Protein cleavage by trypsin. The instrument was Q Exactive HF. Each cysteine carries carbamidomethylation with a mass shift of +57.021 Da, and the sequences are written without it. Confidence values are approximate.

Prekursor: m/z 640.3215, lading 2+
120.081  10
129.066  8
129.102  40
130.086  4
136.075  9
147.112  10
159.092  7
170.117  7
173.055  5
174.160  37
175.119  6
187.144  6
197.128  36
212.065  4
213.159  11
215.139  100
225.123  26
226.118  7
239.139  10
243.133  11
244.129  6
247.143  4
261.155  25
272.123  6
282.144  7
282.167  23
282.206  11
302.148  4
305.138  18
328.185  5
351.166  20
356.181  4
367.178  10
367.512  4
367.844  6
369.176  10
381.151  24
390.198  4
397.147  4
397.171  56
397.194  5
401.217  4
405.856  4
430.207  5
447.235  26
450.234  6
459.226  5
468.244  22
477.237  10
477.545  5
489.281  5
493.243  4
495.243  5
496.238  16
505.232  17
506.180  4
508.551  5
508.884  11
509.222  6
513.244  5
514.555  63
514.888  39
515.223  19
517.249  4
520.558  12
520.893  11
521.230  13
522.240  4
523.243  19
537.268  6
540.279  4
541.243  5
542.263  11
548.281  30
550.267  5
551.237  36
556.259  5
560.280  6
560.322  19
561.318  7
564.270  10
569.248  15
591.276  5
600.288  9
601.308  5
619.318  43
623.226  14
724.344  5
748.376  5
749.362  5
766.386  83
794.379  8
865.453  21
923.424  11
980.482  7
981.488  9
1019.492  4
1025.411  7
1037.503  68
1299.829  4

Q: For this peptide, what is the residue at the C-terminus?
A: Lysine, written K.

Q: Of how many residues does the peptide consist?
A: The peptide has 11 residues.

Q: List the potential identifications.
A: EIGDVFATWNK
Confidence: confident

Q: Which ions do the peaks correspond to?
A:
147.112 y1
261.155 y2
447.235 y3
548.281 y4
619.318 y5
766.386 y6
865.453 y7
980.482 y8
1037.503 y9
243.133 b2
129.102 y1-H2O
130.086 y1-NH3
244.129 y2-NH3
430.207 y3-NH3
601.308 y5-H2O
748.376 y6-H2O
749.362 y6-NH3
225.123 b2-H2O
282.144 b3-H2O
397.171 b4-H2O
496.238 b5-H2O
215.139 a2
173.055 int(GD)
247.143 int(VF)
272.123 int(GDV)
120.081 imm(F)
159.092 imm(W)

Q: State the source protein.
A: 6-phosphogluconate dehydrogenase, decarboxylating (DOR14, O13287), residues 239 to 249; it is shared, with other genes numbering 1.